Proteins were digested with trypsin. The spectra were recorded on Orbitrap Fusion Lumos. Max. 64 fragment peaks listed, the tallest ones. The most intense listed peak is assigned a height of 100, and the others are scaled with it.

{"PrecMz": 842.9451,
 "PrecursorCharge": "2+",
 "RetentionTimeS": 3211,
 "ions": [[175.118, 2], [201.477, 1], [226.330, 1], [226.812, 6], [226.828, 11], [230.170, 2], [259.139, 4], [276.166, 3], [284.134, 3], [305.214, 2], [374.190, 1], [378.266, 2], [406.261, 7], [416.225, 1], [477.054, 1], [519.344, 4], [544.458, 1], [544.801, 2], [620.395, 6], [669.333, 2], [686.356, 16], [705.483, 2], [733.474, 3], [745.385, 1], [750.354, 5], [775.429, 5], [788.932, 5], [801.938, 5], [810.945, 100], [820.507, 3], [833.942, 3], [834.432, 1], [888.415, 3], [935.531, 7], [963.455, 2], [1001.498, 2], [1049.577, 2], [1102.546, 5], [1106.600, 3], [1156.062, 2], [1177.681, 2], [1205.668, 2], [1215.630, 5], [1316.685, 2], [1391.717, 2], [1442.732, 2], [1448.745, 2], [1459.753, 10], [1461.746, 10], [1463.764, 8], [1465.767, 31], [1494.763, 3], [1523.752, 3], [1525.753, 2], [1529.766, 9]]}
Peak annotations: 175.12 [y1]; 276.17 [y2]; 750.35 [y7]; 406.26 [b1]; 519.34 [b2]; 620.40 [b3]; 733.47 [b4]; 820.51 [b5]; 935.53 [b6]; 1049.58 [b7]; 1106.60 [b8]; 1205.67 [b9]; 259.14 [y2-17]; 416.23 [y4-64]; 686.36 [y7-64]; 888.42 [y9-64]; 1001.50 [y10-64]; 1102.55 [y11-64]; 1215.63 [y12-64]; 1391.72 [b11-18]; 378.27 [a1]; 705.48 [a4]; 810.95 [precursor-64(2+)]; 833.94 [precursor-18(2+)]; 834.43 [precursor-17(2+)]; 305.21 [tag ion]
Proposed peptide: [TMTpro]-TLTISDNGVGM[Oxidation]TR, confident, 99%
Formula: C63[13C]7H122N18[15N]2O25S | Theoretical neutral mass: 1683.8786 Da | Precursor error: -1.8 ppm | Bonds covered: 11 of 12 | Stretches of unproven order: G10-M11